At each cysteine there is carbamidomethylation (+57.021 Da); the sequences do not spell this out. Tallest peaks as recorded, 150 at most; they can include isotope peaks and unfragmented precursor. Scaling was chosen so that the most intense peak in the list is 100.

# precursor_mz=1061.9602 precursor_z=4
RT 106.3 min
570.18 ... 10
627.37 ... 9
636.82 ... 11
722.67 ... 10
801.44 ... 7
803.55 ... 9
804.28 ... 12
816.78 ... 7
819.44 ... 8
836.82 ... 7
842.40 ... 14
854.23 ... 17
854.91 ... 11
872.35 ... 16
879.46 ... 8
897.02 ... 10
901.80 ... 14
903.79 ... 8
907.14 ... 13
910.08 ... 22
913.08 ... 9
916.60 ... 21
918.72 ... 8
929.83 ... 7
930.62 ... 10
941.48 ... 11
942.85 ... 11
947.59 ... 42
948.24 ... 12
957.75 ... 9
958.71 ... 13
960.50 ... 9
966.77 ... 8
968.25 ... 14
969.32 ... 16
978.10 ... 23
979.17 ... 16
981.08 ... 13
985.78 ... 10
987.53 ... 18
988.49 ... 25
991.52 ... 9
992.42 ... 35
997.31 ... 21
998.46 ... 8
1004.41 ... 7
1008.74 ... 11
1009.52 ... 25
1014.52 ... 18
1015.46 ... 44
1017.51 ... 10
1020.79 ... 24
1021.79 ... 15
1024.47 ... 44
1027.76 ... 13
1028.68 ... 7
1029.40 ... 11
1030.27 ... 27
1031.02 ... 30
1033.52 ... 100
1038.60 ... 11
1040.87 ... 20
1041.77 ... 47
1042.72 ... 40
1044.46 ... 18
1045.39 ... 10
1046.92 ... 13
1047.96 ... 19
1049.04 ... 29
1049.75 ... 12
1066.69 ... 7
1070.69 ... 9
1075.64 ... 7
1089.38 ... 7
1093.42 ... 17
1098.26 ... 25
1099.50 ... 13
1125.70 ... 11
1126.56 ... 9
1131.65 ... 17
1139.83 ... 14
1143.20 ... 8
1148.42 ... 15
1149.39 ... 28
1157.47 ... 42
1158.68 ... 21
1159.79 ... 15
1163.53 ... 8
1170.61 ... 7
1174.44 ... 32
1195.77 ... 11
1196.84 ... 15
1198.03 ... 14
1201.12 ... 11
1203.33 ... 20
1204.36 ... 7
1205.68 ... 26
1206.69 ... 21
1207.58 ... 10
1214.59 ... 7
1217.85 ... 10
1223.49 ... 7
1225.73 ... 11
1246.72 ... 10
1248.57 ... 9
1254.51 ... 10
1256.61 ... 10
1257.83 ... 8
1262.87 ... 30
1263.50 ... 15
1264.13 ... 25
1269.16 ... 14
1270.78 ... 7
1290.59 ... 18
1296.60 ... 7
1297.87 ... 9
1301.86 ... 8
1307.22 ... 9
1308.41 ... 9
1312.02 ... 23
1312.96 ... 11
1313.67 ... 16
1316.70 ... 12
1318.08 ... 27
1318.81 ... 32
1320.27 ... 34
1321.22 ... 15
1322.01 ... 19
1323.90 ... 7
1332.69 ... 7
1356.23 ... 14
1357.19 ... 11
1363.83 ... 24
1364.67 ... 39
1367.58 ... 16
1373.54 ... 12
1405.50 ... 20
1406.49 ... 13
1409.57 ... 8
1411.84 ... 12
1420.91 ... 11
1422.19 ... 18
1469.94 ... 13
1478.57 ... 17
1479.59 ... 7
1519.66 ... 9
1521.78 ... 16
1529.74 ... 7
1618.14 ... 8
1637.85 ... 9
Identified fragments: -
Candidate: no peptide assigned
Observed mass: 4243.812 Da

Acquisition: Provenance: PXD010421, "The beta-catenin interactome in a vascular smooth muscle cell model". Taxonomy: Rattus norvegicus. Recorded for this sample: strain: A10 (ATCC CRL-1476); material: aortic vascular smooth muscle cells; medium: high glucose DMEM with 10% fetal bovine serum; treatment: rabbit serum control pull-down; extract: immunoprecipitate eluate. Proteolysis was carried out with trypsin. Data were collected with CID fragmentation on LTQ Orbitrap Elite. Fragment tolerance: 0.5 m/z.